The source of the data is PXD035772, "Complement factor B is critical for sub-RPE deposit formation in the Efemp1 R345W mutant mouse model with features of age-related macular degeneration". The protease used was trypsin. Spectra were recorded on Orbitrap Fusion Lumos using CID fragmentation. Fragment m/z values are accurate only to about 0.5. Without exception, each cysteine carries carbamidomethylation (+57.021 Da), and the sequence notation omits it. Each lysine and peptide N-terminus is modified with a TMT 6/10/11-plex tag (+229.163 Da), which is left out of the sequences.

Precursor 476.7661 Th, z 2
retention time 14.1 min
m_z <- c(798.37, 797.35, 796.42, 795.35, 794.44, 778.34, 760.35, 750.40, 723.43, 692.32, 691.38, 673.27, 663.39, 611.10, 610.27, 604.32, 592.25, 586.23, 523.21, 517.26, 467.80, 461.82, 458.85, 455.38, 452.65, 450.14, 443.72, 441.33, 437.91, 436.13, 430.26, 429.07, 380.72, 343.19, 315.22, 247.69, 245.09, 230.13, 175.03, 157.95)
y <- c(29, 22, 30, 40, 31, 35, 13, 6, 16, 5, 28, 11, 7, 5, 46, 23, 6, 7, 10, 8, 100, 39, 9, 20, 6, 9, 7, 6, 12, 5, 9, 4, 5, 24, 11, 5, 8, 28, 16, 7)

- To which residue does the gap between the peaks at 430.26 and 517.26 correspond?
  The separation is 87.00, consistent with serine (S) at residue mass 87.03.

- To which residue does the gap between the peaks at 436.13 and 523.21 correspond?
  Observed difference: 87.08. Matching residue: serine (S). Residue mass: 87.03.

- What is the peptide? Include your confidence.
  LSSSSSR (99%)

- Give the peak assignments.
  175.03 -> y1 | 436.13 -> y4 | 523.21 -> y5 | 610.27 -> y6 | 343.19 -> b1 | 430.26 -> b2 | 517.26 -> b3 | 604.32 -> b4 | 691.38 -> b5 | 778.34 -> b6 | 245.09 -> y2-NH3 | 592.25 -> y6-H2O | 586.23 -> b4-H2O | 673.27 -> b5-H2O | 760.35 -> b6-H2O | 315.22 -> a1 | 663.39 -> a5 | 750.40 -> a6 | 467.80 -> precursor-H2O 2+ | 611.10 -> y6 isotope | 692.32 -> b5 isotope

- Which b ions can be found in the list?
  b1, b2, b3, b4, b5 and b6.

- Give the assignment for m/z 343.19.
  m/z 343.19: b1, the first residue (L), charge 1+.

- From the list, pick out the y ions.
  y1, y4, y5 and y6.